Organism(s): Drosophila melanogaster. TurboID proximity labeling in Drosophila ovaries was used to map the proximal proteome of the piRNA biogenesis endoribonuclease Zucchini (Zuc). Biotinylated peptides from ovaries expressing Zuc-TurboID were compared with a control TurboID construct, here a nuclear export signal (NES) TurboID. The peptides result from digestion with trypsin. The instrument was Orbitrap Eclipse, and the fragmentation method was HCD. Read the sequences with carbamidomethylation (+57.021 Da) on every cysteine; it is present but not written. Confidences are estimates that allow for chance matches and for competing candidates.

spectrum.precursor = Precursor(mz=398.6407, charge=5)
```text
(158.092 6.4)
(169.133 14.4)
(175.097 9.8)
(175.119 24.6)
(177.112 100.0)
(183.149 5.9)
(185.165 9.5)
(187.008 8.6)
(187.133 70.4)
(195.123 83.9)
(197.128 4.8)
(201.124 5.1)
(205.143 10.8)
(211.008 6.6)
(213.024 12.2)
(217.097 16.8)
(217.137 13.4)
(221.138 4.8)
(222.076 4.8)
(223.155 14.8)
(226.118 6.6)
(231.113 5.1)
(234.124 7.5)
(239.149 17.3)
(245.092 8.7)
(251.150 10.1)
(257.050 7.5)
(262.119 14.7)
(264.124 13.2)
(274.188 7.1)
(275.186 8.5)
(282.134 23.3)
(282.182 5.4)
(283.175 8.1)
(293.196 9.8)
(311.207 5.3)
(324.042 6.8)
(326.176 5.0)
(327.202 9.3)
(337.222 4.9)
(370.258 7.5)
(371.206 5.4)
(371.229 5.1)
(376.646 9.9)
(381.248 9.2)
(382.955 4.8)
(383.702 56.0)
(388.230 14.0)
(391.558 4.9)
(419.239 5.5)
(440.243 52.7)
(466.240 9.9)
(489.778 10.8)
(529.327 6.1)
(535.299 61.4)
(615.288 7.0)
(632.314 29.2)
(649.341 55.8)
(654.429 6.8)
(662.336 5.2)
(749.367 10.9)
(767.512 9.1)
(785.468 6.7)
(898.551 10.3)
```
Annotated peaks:
m/z 175.119: y1
m/z 466.240: y4
m/z 383.702: y7++
m/z 440.243: y8++
m/z 489.778: y9++
m/z 898.551: b8
m/z 158.092: y1-NH3
m/z 662.336: y6-NH3
m/z 749.367: y7-NH3
m/z 217.137: a2
Candidates, best first:
  IMKQGKIVIVLSGRYAGR, 90%
Mods: none
Theoretical neutral mass: 1988.1717 Da
Bond coverage: 6 of 17
Protein's organism: Drosophila melanogaster
Measured neutral mass: 1988.167 Da
Residues whose order the peaks leave open: I1-V8, S12-R14, Y15-G17